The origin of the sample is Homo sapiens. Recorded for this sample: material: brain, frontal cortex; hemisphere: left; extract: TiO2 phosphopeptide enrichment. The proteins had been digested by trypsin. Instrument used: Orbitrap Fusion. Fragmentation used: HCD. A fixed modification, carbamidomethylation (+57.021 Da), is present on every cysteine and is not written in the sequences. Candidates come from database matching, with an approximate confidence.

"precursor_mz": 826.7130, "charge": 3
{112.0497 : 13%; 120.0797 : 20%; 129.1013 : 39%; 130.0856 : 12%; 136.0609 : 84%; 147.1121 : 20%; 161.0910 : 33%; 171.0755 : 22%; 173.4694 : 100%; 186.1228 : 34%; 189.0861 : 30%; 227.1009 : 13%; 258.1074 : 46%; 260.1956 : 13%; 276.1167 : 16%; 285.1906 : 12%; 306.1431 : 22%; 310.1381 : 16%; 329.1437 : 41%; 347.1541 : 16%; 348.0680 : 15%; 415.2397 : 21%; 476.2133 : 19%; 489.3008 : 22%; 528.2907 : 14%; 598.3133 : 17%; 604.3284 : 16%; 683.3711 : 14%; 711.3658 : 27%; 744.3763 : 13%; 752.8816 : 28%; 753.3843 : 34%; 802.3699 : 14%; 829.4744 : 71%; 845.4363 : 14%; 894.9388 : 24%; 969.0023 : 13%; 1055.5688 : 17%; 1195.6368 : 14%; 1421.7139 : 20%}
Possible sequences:
1. TSSAFVGKT[+79.9663]PEAS[+79.9663]PEPKDQTLK (98%)
PTMs: phosphorylation on T9 and phosphorylation on S13 | Elemental formula: C101H166N26O42P2 | Theoretical neutral mass: 2477.1128 Da | Mass error: +1.8 ppm | Explained intensity: 64% | Bonds covered: 9 of 21 | Protein match: 26S proteasome non-ATPase regulatory subunit 1 (PSMD1, Q99460) | Protein positions: 303-324 | Taxon: Homo sapiens
Labelled peaks: y7 (829.4744), b3-H2O (258.1074), b4-H2O (329.1437), y1-H2O (129.1013), internal GK (186.1228), a2 (161.0910), b2 (189.0861), y13-H3PO4(2+) (711.3658), y4 (489.3008), b2-H2O (171.0755), internal SAF (306.1431), y7(2+) (415.2397), y13-H3PO4 (1421.7139), immonium F (120.0797), y1 (147.1121), b5-H2O (476.2133), y9 (1055.5688), y11-H3PO4(2+) (598.3133), b4 (347.1541), y5 (604.3284), b3 (276.1167), internal PKDQTL (683.3711), y11-H3PO4 (1195.6368), y9(2+) (528.2907), y2 (260.1956), internal PE (227.1009), internal VGK (285.1906), y1-NH3 (130.0856)